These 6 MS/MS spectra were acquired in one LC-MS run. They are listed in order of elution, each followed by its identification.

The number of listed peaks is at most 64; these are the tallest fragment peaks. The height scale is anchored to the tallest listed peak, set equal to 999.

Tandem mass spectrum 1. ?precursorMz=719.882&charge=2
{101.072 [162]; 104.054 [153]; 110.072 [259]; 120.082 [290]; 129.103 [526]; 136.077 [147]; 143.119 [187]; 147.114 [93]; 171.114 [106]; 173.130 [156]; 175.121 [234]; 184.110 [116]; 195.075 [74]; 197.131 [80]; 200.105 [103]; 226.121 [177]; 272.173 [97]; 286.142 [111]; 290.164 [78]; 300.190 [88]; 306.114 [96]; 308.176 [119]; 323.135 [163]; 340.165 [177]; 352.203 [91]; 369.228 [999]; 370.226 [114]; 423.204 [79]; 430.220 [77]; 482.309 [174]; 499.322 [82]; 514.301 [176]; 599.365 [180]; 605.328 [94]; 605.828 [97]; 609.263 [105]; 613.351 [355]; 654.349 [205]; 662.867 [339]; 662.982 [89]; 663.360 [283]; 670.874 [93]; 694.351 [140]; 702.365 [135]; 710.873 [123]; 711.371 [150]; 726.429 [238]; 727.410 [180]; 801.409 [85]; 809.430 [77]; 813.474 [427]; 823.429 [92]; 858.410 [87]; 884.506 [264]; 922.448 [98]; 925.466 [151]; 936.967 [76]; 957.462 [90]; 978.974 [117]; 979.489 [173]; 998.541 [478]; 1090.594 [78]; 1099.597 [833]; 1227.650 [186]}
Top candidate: NPQTNASIMLPPR (confidence 0.99)
Marked peaks:
{101.072 [162] imm(Q); 104.054 [153] imm(M); 110.072 [259] ?; 120.082 [290] ?; 129.103 [526] ?; 136.077 [147] ?; 143.119 [187] ?; 147.114 [93] ?; 171.114 [106] ?; 173.130 [156] ?; 175.121 [234] y1; 184.110 [116] a2; 195.075 [74] b2-NH3; 197.131 [80] ?; 200.105 [103] ?; 226.121 [177] int(PQ); 272.173 [97] y2; 286.142 [111] ?; 290.164 [78] ?; 300.190 [88] ?; 306.114 [96] ?; 308.176 [119] ?; 323.135 [163] b3-NH3; 340.165 [177] b3; 352.203 [91] y3-NH3; 369.228 [999] y3; 370.226 [114] ?; 423.204 [79] b4-H2O; 430.220 [77] ?; 482.309 [174] y4; 499.322 [82] ?; 514.301 [176] ?; 599.365 [180] ?; 605.328 [94] y11-H2O 2+; 605.828 [97] y11-NH3 2+; 609.263 [105] b6-NH3; 613.351 [355] y5; 654.349 [205] y12-NH3 2+; 662.867 [339] y12 2+; 662.982 [89] ?; 663.360 [283] ?; 670.874 [93] ?; 694.351 [140] ?; 702.365 [135] ?; 710.873 [123] p-H2O 2+; 711.371 [150] p-NH3 2+; 726.429 [238] y6; 727.410 [180] ?; 801.409 [85] ?; 809.430 [77] ?; 813.474 [427] y7; 823.429 [92] ?; 858.410 [87] ?; 884.506 [264] y8; 922.448 [98] ?; 925.466 [151] ?; 936.967 [76] ?; 957.462 [90] b9; 978.974 [117] ?; 979.489 [173] ?; 998.541 [478] y9; 1090.594 [78] ?; 1099.597 [833] y10; 1227.650 [186] y11}

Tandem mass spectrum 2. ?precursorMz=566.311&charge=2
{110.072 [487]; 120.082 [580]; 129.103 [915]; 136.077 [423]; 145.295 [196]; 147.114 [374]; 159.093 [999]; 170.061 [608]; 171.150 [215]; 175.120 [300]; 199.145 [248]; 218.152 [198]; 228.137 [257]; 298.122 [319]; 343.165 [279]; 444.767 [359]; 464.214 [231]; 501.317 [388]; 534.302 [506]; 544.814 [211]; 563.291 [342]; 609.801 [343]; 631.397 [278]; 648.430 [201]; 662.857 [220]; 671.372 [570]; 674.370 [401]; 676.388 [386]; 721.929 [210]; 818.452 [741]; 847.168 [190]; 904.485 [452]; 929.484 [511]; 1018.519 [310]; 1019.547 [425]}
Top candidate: INDLLVDMAK (confidence 0.99)
Marked peaks:
{110.072 [487] ?; 120.082 [580] ?; 129.103 [915] y1-H2O; 136.077 [423] ?; 145.295 [196] ?; 147.114 [374] y1; 159.093 [999] ?; 170.061 [608] ?; 171.150 [215] ?; 175.120 [300] ?; 199.145 [248] ?; 218.152 [198] y2; 228.137 [257] b2; 298.122 [319] ?; 343.165 [279] b3; 444.767 [359] ?; 464.214 [231] y4; 501.317 [388] ?; 534.302 [506] ?; 544.814 [211] ?; 563.291 [342] y5; 609.801 [343] ?; 631.397 [278] ?; 648.430 [201] ?; 662.857 [220] ?; 671.372 [570] ?; 674.370 [401] ?; 676.388 [386] ?; 721.929 [210] ?; 818.452 [741] ?; 847.168 [190] ?; 904.485 [452] y8; 929.484 [511] ?; 1018.519 [310] y9; 1019.547 [425] ?}

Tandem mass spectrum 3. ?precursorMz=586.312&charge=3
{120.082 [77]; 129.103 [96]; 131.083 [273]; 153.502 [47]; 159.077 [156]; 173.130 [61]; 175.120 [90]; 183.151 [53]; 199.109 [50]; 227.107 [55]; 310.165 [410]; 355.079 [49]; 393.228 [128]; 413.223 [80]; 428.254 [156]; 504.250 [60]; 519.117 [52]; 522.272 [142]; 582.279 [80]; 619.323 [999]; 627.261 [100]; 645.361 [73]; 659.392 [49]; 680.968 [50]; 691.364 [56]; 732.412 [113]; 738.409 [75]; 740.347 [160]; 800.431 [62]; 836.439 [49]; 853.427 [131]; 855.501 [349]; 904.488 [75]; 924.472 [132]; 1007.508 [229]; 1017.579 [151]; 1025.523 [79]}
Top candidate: SAAMEHILATLPEFAR (confidence 0.99)
Marked peaks:
{120.082 [77] imm(F); 129.103 [96] ?; 131.083 [273] a2; 153.502 [47] ?; 159.077 [156] b2; 173.130 [61] ?; 175.120 [90] y1; 183.151 [53] ?; 199.109 [50] ?; 227.107 [55] ?; 310.165 [410] y5 2+; 355.079 [49] ?; 393.228 [128] y3; 413.223 [80] ?; 428.254 [156] ?; 504.250 [60] ?; 519.117 [52] ?; 522.272 [142] y4; 582.279 [80] ?; 619.323 [999] y5; 627.261 [100] b6; 645.361 [73] ?; 659.392 [49] ?; 680.968 [50] ?; 691.364 [56] ?; 732.412 [113] y6; 738.409 [75] ?; 740.347 [160] b7; 800.431 [62] ?; 836.439 [49] ?; 853.427 [131] b8; 855.501 [349] ?; 904.488 [75] y8; 924.472 [132] b9; 1007.508 [229] b10-H2O; 1017.579 [151] y9; 1025.523 [79] b10}

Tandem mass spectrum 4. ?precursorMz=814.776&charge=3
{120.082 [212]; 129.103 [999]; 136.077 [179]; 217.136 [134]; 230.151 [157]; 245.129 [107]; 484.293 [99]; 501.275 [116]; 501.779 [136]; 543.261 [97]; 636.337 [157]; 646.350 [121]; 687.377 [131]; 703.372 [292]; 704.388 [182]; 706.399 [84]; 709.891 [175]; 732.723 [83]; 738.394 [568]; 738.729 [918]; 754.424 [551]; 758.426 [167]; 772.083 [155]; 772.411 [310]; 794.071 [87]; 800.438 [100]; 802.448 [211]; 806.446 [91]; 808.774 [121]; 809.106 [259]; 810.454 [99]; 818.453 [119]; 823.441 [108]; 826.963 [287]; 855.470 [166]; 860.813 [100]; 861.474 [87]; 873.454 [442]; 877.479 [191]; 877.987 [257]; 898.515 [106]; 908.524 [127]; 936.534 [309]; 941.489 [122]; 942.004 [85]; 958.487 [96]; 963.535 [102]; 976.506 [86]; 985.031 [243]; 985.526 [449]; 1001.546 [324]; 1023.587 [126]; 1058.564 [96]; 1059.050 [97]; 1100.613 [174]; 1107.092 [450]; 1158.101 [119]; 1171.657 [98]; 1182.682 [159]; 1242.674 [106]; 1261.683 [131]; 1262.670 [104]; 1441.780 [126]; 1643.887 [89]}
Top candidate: KTPFSQTPAIEAAVKDAEAALAGR (confidence 0.99)
Marked peaks:
{120.082 [212] imm(F); 129.103 [999] ?; 136.077 [179] ?; 217.136 [134] ?; 230.151 [157] b2; 245.129 [107] ?; 484.293 [99] ?; 501.275 [116] y10 2+; 501.779 [136] y10 2+ isotope; 543.261 [97] ?; 636.337 [157] b12 2+; 646.350 [121] ?; 687.377 [131] y7; 703.372 [292] ?; 704.388 [182] ?; 706.399 [84] ?; 709.891 [175] ?; 732.723 [83] ?; 738.394 [568] y22 3+; 738.729 [918] y22 3+ isotope; 754.424 [551] ?; 758.426 [167] y8; 772.083 [155] y23 3+; 772.411 [310] b7-H2O; 794.071 [87] ?; 800.438 [100] ?; 802.448 [211] ?; 806.446 [91] ?; 808.774 [121] p-H2O 3+; 809.106 [259] p-NH3 3+; 810.454 [99] ?; 818.453 [119] y17-NH3 2+; 823.441 [108] ?; 826.963 [287] y17 2+; 855.470 [166] ?; 860.813 [100] ?; 861.474 [87] ?; 873.454 [442] y9; 877.479 [191] y18 2+; 877.987 [257] y18 2+ isotope; 898.515 [106] ?; 908.524 [127] ?; 936.534 [309] ?; 941.489 [122] y19 2+; 942.004 [85] ?; 958.487 [96] b9; 963.535 [102] ?; 976.506 [86] y20-NH3 2+; 985.031 [243] y20 2+; 985.526 [449] y20 2+ isotope; 1001.546 [324] y10; 1023.587 [126] ?; 1058.564 [96] y21 2+; 1059.050 [97] ?; 1100.613 [174] y11; 1107.092 [450] y22 2+; 1158.101 [119] ?; 1171.657 [98] y12; 1182.682 [159] ?; 1242.674 [106] y13; 1261.683 [131] ?; 1262.670 [104] ?; 1441.780 [126] b14; 1643.887 [89] ?}
Apparently also in the isolation window: VRLDPNQLPPMPVALVGTLAEGR, charge 3, m/z 815.13; its peaks: 484.293 = b4; 802.448 = y8; 936.534 = b8; 1261.683 = b11

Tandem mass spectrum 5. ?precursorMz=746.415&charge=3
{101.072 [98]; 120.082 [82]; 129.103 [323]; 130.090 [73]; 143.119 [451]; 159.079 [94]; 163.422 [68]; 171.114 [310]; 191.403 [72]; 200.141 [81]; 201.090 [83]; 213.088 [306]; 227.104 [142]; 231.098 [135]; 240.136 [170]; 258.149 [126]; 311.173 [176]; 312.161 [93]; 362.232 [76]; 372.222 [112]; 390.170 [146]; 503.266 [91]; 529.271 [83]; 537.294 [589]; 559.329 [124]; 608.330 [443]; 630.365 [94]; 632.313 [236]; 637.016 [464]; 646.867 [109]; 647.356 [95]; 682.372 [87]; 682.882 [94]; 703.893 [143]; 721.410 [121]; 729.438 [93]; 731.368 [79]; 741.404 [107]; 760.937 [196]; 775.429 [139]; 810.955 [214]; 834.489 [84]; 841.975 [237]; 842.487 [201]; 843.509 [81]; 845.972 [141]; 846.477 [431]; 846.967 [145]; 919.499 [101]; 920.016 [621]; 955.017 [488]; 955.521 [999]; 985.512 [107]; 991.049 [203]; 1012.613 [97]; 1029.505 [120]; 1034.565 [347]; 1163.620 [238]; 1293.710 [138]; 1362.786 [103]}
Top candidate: GLSAAFAASVAKAEELLAPHGAR (confidence 0.90)
Marked peaks:
{101.072 [98] ?; 120.082 [82] imm(F); 129.103 [323] ?; 130.090 [73] ?; 143.119 [451] a2; 159.079 [94] ?; 163.422 [68] ?; 171.114 [310] b2; 191.403 [72] ?; 200.141 [81] ?; 201.090 [83] ?; 213.088 [306] ?; 227.104 [142] ?; 231.098 [135] ?; 240.136 [170] b3-H2O; 258.149 [126] b3; 311.173 [176] b4-H2O; 312.161 [93] ?; 362.232 [76] ?; 372.222 [112] ?; 390.170 [146] ?; 503.266 [91] ?; 529.271 [83] b6-H2O; 537.294 [589] y5; 559.329 [124] ?; 608.330 [443] y6; 630.365 [94] ?; 632.313 [236] ?; 637.016 [464] ?; 646.867 [109] ?; 647.356 [95] ?; 682.372 [87] ?; 682.882 [94] ?; 703.893 [143] ?; 721.410 [121] y7; 729.438 [93] ?; 731.368 [79] ?; 741.404 [107] ?; 760.937 [196] ?; 775.429 [139] ?; 810.955 [214] ?; 834.489 [84] y8; 841.975 [237] b18-H2O 2+; 842.487 [201] ?; 843.509 [81] ?; 845.972 [141] y17 2+; 846.477 [431] ?; 846.967 [145] ?; 919.499 [101] y18 2+; 920.016 [621] ?; 955.017 [488] y19 2+; 955.521 [999] y19 2+ isotope; 985.512 [107] ?; 991.049 [203] ?; 1012.613 [97] ?; 1029.505 [120] ?; 1034.565 [347] ?; 1163.620 [238] y11; 1293.710 [138] ?; 1362.786 [103] ?}

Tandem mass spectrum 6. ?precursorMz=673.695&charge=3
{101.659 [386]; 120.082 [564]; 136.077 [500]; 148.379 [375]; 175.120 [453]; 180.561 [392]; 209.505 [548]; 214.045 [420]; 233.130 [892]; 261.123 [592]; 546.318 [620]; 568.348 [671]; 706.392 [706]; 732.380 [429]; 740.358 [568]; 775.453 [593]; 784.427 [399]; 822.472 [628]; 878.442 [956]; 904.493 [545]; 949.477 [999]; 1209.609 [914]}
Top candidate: VAAAIAAIEPYAGDAAEFLR (confidence 0.90)
Marked peaks:
{101.659 [386] ?; 120.082 [564] imm(F); 136.077 [500] imm(Y); 148.379 [375] ?; 175.120 [453] y1; 180.561 [392] ?; 209.505 [548] ?; 214.045 [420] ?; 233.130 [892] int(PY-CO); 261.123 [592] int(PY); 546.318 [620] ?; 568.348 [671] b7; 706.392 [706] y6; 732.380 [429] ?; 740.358 [568] ?; 775.453 [593] ?; 784.427 [399] ?; 822.472 [628] ?; 878.442 [956] y8; 904.493 [545] ?; 949.477 [999] y9; 1209.609 [914] ?}

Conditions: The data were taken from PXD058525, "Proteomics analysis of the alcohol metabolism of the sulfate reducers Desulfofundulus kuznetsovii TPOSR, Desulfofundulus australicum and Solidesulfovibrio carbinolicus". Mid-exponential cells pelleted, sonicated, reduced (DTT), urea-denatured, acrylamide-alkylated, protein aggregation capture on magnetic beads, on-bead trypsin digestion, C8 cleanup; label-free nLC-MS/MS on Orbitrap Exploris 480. The sample: material: cells; genotype: wild type; treatment: electron donor: ethanol; dose: 20 mM; medium: sulfate basal medium with cobalt and vitamin B12; time: mid-exponential phase. The proteins had been digested by trypsin. Instrument: Orbitrap Exploris 480, HCD.